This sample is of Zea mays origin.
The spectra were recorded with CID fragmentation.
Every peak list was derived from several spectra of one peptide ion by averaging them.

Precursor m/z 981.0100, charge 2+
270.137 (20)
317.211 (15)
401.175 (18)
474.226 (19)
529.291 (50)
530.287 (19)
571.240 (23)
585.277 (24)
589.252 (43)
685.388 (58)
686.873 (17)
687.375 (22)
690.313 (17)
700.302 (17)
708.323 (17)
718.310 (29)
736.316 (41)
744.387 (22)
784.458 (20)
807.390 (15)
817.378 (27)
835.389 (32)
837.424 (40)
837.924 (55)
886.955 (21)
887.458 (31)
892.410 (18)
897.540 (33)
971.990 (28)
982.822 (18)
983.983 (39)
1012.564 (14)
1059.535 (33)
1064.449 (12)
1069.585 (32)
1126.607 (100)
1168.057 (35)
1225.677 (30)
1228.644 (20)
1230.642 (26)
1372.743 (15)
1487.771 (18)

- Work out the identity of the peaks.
  317.211 y(3), 529.291 y(5), 685.388 y(6), 784.458 y(7), 897.540 y(8), 1012.564 y(9), 1069.585 y(10), 1126.607 y(11), 1225.677 y(12), 1372.743 y(13), 686.873 y(13)(2+), 1487.771 y(14), 744.387 y(14)(2+), 837.424 y(15)(2+), 886.955 y(16)(2+), 474.226 b(4), 589.252 b(5), 736.316 b(6), 835.389 b(7), 892.410 b(8), 1064.449 b(10), 270.137 b(3)-H2O, 571.240 b(5)-H2O, 718.310 b(6)-H2O, 817.378 b(7)-H2O, 708.323 a(6), 807.390 a(7), 971.990 p-H2O(2+), 401.175 int(VWD), 530.287 y(5) 13C, 687.375 y(13)(2+) 13C, 837.924 y(15)(2+) 13C, 887.458 y(16)(2+) 13C

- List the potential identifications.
  1. STVWDFVGGDLVRPDLGK (very strong)

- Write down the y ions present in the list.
  y3, y5, y6, y7, y8, y9, y10, y11, y12, y13, y14, y15 and y16.

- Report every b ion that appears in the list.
  b4, b5, b6, b7, b8 and b10.